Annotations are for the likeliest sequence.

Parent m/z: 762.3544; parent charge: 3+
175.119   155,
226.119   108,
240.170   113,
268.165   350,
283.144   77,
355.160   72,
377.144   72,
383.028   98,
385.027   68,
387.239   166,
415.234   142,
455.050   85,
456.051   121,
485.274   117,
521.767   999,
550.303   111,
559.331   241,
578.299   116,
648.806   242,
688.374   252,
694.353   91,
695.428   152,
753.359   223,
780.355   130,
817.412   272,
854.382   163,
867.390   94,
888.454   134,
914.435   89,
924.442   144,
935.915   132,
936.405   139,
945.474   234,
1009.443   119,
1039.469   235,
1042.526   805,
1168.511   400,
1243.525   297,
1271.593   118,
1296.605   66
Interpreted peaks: y10 2+ 521.767 | y10 1042.526 | b3 268.165 | b12 1243.525 | y7 817.412 | y6 688.374 | y5 559.331 | y9 945.474 | y15 2+ 753.359 | a4 387.239 | y17 2+ 854.382 | b4 415.234 | y8 888.454 | y18 2+ 935.915 | b7 780.355 | y19 2+ 1009.443 | y13 1271.593 | b5 578.299 | a3 240.170 | a5 550.303 | int. PGA 226.119 | b8 867.390 | int. PGAE 355.160 | int. FGGD 377.144
Best candidate: PGIFYSDSFGGDPGAEEGQARK
Probability: 0.99
Other contenders: none found
Elemental formula: C100H145N27O35
Mass error: +0.8 ppm
Intensity explained: 71%
Bonds covered: 12 of 21
Source protein: DNA replication licensing factor MCM5 (Mcm5, P49718)
Precursor neutral mass: 2284.041 Da
Peptide ends: one end was not made by the enzyme

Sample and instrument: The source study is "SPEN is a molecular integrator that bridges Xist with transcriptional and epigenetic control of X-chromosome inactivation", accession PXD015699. Sample source (organism): Mus musculus. Proteins were proteolysed with trypsin. Fragmentation by HCD; spectra measured on Q Exactive HF-X.